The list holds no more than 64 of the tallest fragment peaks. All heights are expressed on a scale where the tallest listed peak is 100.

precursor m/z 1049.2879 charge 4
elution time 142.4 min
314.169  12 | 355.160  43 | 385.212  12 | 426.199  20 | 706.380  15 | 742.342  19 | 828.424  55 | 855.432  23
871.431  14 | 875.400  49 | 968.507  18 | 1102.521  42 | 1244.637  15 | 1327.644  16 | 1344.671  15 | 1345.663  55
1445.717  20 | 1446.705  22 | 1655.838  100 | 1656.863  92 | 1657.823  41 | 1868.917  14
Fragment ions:
internal EAL	314.17
internal PQE	355.16
internal PQEA	426.20
b(7)	742.34
y(16)(2+)	828.42
b(8)	855.43
y(9)	875.40
b(9)	968.51
y(11)	1102.52
b(11)	1244.64
b(12)-18	1327.64
y(13)	1344.67
b(12)	1345.66
y(14)	1445.72
y(16)	1655.84
y(19)	1868.92
Best match: FGN[+0.9840]THALILFETPQEALEAIEGGVPITELNIGSMAHSTGK (likely)

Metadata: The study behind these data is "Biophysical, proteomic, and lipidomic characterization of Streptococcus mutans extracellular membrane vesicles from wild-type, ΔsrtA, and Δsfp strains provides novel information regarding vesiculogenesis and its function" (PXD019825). The sample was obtained from Streptococcus mutans serotype C. Sample details: material: cytoplasmic membrane; medium: Terleckyj defined medium; genotype: srtA deletion. Proteins were subjected to digestion with trypsin. Instrument for these spectra: Q Exactive HF.